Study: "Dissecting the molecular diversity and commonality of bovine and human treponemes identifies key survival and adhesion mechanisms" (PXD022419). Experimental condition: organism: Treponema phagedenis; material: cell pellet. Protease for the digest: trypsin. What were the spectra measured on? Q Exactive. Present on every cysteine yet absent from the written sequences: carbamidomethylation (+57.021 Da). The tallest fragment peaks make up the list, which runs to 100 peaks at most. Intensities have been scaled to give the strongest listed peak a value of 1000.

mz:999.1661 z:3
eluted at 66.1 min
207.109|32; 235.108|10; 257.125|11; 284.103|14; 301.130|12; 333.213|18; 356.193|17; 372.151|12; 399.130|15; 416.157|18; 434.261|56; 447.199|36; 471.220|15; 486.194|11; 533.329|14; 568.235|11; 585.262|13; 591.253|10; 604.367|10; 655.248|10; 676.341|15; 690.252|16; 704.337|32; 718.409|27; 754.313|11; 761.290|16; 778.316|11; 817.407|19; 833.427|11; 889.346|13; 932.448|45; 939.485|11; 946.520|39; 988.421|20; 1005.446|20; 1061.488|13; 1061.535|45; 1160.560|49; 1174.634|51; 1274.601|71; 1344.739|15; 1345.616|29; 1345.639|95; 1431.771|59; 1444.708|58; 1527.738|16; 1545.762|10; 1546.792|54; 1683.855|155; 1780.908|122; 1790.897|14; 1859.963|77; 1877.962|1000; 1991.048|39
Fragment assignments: y18 = 1877.962, y16 = 1683.855, y17 = 1780.908, y18-H2O = 1859.963, y14 = 1431.771, y4 = 434.261, y15 = 1546.792, y11 = 1174.634, y19 = 1991.048, y9 = 946.520, internal PPHD = 447.199, y7 = 718.409, b9 = 1005.446, b9-NH3 = 988.421, internal WND = 416.157, y3 = 333.213, internal GAQV = 356.193, b6-NH3 = 690.252, b7-NH3 = 761.290, y13 = 1344.739, y5 = 533.329, b8-NH3 = 889.346, internal DGAQ = 372.151, internal WN = 301.130, y18^2+ = 939.485, internal GAQ = 257.125, y16-H2O^2+ = 833.427, b7 = 778.316, b2 = 235.108, internal PPHDSG = 591.253, y6 = 604.367
Likeliest peptide: AYWNDGAQVIPPHDSGIIDEVNAVTSVK, 99%
Modified residues: none
Molecular formula: C133H203N35O44
Calculated monoisotopic mass: 2994.4723 Da
Mass error: +1.4 ppm
Explained intensity: 76%
Cleavages seen: 16 of 27
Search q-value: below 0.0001
Neutral mass: 2994.476 Da